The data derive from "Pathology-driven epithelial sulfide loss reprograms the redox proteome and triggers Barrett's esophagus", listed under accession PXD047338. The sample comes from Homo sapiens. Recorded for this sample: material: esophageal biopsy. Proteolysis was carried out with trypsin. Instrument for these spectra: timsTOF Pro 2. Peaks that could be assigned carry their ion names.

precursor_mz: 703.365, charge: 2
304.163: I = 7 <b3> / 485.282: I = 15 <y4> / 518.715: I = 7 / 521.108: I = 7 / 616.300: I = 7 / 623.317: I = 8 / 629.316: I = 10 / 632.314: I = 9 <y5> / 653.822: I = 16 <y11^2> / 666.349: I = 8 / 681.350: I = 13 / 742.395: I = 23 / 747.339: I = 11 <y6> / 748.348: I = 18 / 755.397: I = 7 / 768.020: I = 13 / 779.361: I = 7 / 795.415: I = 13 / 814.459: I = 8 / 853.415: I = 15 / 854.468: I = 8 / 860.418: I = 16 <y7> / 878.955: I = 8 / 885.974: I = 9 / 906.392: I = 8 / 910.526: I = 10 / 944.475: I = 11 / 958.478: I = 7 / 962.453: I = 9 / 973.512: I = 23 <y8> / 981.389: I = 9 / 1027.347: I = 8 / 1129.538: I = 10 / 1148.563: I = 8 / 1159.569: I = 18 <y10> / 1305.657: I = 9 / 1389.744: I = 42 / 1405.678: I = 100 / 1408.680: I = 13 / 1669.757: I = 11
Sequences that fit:
1) VFGELLDM(ox)PNVR - 99%
Formula: C62H100N16O19S | Monoisotopic mass: 1404.7071 Da | Cleavages seen: 8 of 11 | Source protein: COP9 signalosome complex subunit 7a (COPS7A, Q9UBW8) | Position in protein: 42-53 | Protein's organism: Homo sapiens | Precursor neutral mass: 1404.715 Da | Residues whose order the peaks leave open: P9-R12